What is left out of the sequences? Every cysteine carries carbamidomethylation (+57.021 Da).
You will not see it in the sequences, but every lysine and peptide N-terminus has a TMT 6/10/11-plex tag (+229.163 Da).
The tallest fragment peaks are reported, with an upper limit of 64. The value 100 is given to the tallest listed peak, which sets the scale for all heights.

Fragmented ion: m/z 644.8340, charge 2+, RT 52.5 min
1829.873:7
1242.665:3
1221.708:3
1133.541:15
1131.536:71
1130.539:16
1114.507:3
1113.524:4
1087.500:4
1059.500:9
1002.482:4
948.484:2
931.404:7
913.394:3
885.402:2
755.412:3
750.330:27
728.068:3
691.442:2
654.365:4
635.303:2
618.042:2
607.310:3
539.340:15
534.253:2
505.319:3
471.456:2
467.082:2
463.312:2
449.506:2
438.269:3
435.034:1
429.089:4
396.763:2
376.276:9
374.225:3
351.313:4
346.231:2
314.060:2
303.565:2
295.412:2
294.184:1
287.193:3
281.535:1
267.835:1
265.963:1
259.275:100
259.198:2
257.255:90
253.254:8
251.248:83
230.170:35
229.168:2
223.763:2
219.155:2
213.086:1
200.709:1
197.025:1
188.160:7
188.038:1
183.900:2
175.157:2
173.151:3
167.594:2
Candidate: GSCTDYK
How sure: high
Modified residues: only the fixed ones; Elemental formula: C49[13C]8H91N11[15N]2O18S; Calculated monoisotopic mass: 1287.6535 Da; Precursor error: -0.0 ppm; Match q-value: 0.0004; Protein match: galactosylgalactosylxylosylprotein 3-beta-glucuronosyltransferase (MGAL_10B077013, A0A8B6EC82); Protein's organism: Mytilus galloprovincialis
Peak assignments:
376.276: y1
539.340: y2
654.365: y3
755.412: y4
1002.482: y6
287.193: b1
374.225: b2
534.253: b3
635.303: b4
750.330: b5
913.394: b6
259.198: a1
346.231: a2
607.310: a4
885.402: a6
230.170: cleaved tag

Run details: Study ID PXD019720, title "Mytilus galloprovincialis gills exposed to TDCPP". Taxon: Mytilus galloprovincialis. Recorded for this sample: run type: fraction series; material: gills; mixed conditions: control, solvent control (acetone) and TDCPP 10 µg/L at 7 and 28 days; extract: high pH reversed-phase peptide fraction; fraction: fraction 3. enzyme=trypsin. MS instrument: LTQ Orbitrap Elite.